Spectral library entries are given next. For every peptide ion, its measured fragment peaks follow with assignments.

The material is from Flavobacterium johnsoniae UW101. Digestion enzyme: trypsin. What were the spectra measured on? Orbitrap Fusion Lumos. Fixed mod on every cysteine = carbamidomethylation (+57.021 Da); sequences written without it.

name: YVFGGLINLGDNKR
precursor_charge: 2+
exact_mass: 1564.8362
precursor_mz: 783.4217
m_z: [136.075,175.118,205.096,219.148,228.133,235.143,262.117,263.138,303.209,330.180,331.200,341.217,347.206,375.201,397.185,400.228,417.255,429.248,460.290,465.258,496.253,532.281,572.276,578.822,589.302,609.336,652.356,702.386,799.402,816.428,912.486,929.511,940.481,1042.594,1082.590,1099.615,1139.612,1156.636,1286.681,1303.703]
intensity: [62,22,7,4,10,100,29,32,7,4,4,5,23,13,4,7,39,3,4,3,3,5,5,5,40,5,8,25,22,79,9,59,3,14,4,23,7,60,8,71]
annotation: ["imm Y","y1","int FG",null,"int IN","a2","int FGG","b2","y2",null,null,"int LIN",null,"int FGGL",null,"y3-NH3","y3",null,null,"y8++",null,"y4","y5-NH3","y11++","y5",null,"y12++","y6","y7-NH3","y7","y8-NH3","y8",null,"y9","y10-NH3","y10","y11-NH3","y11","y12-NH3","y12"]
Certainty: 99%

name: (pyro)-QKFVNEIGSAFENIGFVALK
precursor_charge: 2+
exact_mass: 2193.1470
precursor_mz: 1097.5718
m_z: [219.148,222.123,240.133,243.133,244.092,247.143,260.196,304.164,331.233,339.202,343.159,351.165,357.175,359.206,369.190,375.201,387.201,391.159,430.301,458.274,486.269,555.290,577.370,583.286,600.311,634.390,702.308,712.327,719.331,729.352,747.473,797.415,842.434,861.515,990.554,1137.625,1208.660,1352.712,1447.676,1465.796]
intensity: [32,25,78,34,40,21,40,23,61,25,18,20,31,18,78,24,85,17,44,53,72,28,22,30,19,100,27,35,22,27,21,23,17,31,21,27,18,84,21,31]
annotation: ["int FV-CO","b2-H2O","b2","int EI","int NE","int FV","y2","int GFV","y3",null,"int VNE",null,"int NEI","a3","b3-H2O","int GFVA","b3","int FEN","y4","a4","b4",null,"y5","b5-NH3","b5","y6",null,"b6-NH3",null,"b6","y7",null,"b7","y8","y9","y10","y11","y13","b13","y14"]
Certainty: 99%

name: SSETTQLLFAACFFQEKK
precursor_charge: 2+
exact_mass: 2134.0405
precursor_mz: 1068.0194
m_z: [230.112,240.133,246.181,275.206,286.102,304.113,326.170,343.196,360.223,387.149,404.249,405.159,444.244,470.186,488.196,514.295,515.281,532.304,597.247,598.245,616.256,679.374,711.330,729.341,747.345,826.442,986.470,1035.548,1057.508,1114.514,1128.545,1158.553,1159.558,1222.546,1223.548,1275.613,1388.692,1483.713,1484.724,1501.783]
intensity: [27,16,26,26,26,15,44,20,29,20,14,23,16,31,21,15,14,18,17,23,29,34,15,20,16,31,31,28,60,14,84,16,18,14,16,100,81,25,29,29]
annotation: ["int TQ",null,null,"y2","b3-H2O","b3",null,"int TQL",null,"b4-H2O","y3","b4","int TTQL",null,"b5-H2O","y4-H2O","y4-NH3","y4",null,null,"b6-H2O","y5",null,"b7-H2O","b7","y6","y7",null,"y8",null,"y9",null,null,null,null,"y10","y11",null,null,"y12"]
Certainty: 99%

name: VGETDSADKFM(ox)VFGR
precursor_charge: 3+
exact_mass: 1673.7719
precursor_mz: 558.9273
m_z: [157.096,159.075,187.070,213.086,217.081,226.117,232.139,244.128,286.138,288.117,379.207,450.739,478.275,508.253,543.771,555.288,561.311,587.287,612.801,625.309,644.800,663.324,695.323,708.379,727.846,747.347,756.356,759.843,772.376,779.349,788.355,836.472,891.429,900.470,951.499,1015.497,1022.535,1086.534,1109.568,1173.562]
intensity: [72,22,50,16,17,16,28,18,27,20,46,28,45,30,36,39,61,75,36,36,48,63,76,96,23,31,100,25,66,32,94,43,16,26,42,34,24,18,21,15]
annotation: ["b2","int SA","int GE",null,"int TD",null,"y2","int DK","b3","int GET","y3","y7++","y4","y8++","y9++","y10-CH4SO++","y5-CH4SO","y10++","y11-CH4SO++","y5","y11++","y12-CH4SO++","y12++","y6-CH4SO","y13-CH4SO++",null,"y14-CH4SO++","y13++","y6","y14-H2O++","y14++","y7-CH4SO",null,"y7","y8-CH4SO","y8","y9-CH4SO","y9","y10-CH4SO","y10"]
Certainty: 99%

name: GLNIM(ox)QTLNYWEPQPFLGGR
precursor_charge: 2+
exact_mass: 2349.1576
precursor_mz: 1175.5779
m_z: [171.112,175.117,200.138,215.138,216.096,226.117,228.133,232.139,261.155,276.100,285.154,289.160,358.212,359.136,370.242,377.146,398.237,402.243,405.221,412.217,419.223,545.274,586.331,629.336,646.364,834.443,854.451,871.472,947.526,982.504,1000.513,1186.591,1349.654,1403.728,1463.694,1576.772,1677.826,1788.860,1805.875,1889.916]
intensity: [4,7,5,4,11,7,5,5,4,6,15,21,4,5,5,5,5,7,4,4,7,4,4,9,43,4,6,100,4,6,23,32,19,5,23,13,10,4,6,6]
annotation: ["b2","y1","int LN-CO","int TL",null,"int PQ","int LN","y2",null,"int M(ox)Q","b3","y3","int PFL","int M(ox)QT-H2O","a4","int M(ox)QT","b4","y4",null,null,null,"b5",null,"y6-NH3","y6",null,"y8-NH3","y8",null,"y9-H2O","y9","y10","y11",null,"y12","y13","y14","y15-NH3","y15",null]
Certainty: 99%